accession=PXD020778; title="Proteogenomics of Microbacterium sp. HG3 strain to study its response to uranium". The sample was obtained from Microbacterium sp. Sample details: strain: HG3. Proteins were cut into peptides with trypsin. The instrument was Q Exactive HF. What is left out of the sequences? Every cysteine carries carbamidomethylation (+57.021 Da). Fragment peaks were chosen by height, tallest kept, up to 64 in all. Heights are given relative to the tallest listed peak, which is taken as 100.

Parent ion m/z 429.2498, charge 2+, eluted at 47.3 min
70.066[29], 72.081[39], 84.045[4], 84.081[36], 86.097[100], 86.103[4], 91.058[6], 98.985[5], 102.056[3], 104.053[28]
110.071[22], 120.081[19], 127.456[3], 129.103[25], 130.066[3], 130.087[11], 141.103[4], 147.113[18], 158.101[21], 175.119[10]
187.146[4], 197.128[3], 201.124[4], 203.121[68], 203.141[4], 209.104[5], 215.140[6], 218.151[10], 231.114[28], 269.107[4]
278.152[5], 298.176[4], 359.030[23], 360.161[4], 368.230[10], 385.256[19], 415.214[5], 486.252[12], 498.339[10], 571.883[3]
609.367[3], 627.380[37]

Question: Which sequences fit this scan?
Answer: MVEIPIR
Certainty: very likely, 95%

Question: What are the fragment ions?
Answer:
ion	m/z
y1 +R	175.119
y3 +PI	385.256
y4 +I	498.339
y5 +E	627.380
b2 +MV	231.114
b3 +E	360.161
y3-17	368.230
y5-18	609.367
a2	203.121
immonium P	70.066
immonium V	72.081
immonium E-18	84.045
immonium L/I	86.097
immonium E	102.056
immonium M	104.053

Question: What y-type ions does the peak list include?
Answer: y1, y3, y4 and y5.

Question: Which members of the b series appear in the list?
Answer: b2 and b3.

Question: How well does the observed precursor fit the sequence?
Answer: The expected m/z is 429.2493, making the error +1.2 ppm.